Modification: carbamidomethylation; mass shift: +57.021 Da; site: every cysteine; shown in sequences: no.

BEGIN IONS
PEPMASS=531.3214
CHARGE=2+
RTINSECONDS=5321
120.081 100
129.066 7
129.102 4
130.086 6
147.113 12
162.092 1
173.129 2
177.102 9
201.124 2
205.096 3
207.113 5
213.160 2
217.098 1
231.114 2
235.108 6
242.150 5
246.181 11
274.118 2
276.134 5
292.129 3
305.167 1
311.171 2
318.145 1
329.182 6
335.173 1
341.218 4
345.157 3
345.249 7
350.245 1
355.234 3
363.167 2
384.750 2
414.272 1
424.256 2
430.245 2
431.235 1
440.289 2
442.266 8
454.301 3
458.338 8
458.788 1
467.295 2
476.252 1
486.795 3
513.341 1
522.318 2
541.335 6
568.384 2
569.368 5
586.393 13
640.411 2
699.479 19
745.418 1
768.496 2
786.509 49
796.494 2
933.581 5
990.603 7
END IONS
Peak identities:
| m/z | ion |
|---|---|
| 147.113 | y_1 +K |
| 246.181 | y_2 +V |
| 345.249 | y_3 +V |
| 458.338 | y_4 +L |
| 586.393 | y_5 +Q |
| 699.479 | y_6 +L |
| 350.245 | y_6++ |
| 786.509 | y_7 +S |
| 933.581 | y_8 +F |
| 467.295 | y_8++ |
| 990.603 | y_9 +G |
| 129.066 | b_2 +AG |
| 276.134 | b_3 +F |
| 363.167 | b_4 +S |
| 476.252 | b_5 +L |
| 129.102 | y_1-H2O |
| 130.086 | y_1-NH3 |
| 569.368 | y_5-NH3 |
| 768.496 | y_7-H2O |
| 384.750 | y_7-H2O++ |
| 486.795 | y_9-H2O++ |
| 345.157 | b_4-H2O |
| 335.173 | a_4 |
| 522.318 | parent-H2O++ |
| 173.129 | internal SL-CO |
| 177.102 | internal GF-CO |
| 201.124 | internal SL |
| 205.096 | internal GF |
| 207.113 | internal FS-CO |
| 213.160 | internal LV |
| 217.098 | internal FS-H2O |
| 235.108 | internal FS |
| 242.150 | internal LQ |
| 274.118 | internal GFS-H2O |
| 292.129 | internal GFS |
| 311.171 | internal SLQ-H2O |
| 329.182 | internal SLQ |
| 341.218 | internal QLV |
| 355.234 | internal LQL |
| 440.289 | internal QLVV |
| 442.266 | internal SLQL |
| 454.301 | internal LQLV |
| 120.081 | immonium F |
Best candidate: AGFSLQLVVK
Confidence: 99%
Modifications: none
Chemical formula: C50H84N12O13
Calculated monoisotopic mass: 1060.6281 Da
Share of listed intensity explained: 93%
Cleavages seen: 9 of 9
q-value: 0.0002
Protein's organism: Ramazzottius varieornatus
Measured neutral mass: 1060.628 Da

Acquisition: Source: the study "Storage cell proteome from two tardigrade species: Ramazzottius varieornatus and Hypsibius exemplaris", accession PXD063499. Organisms in this study: Ramazzottius varieornatus and Hypsibius exemplaris. Conditions of this sample: material: storage cells; treatment: starved 48 h. The protease used was trypsin. Peptides were fragmented with HCD and the spectra were recorded on Orbitrap Exploris 480.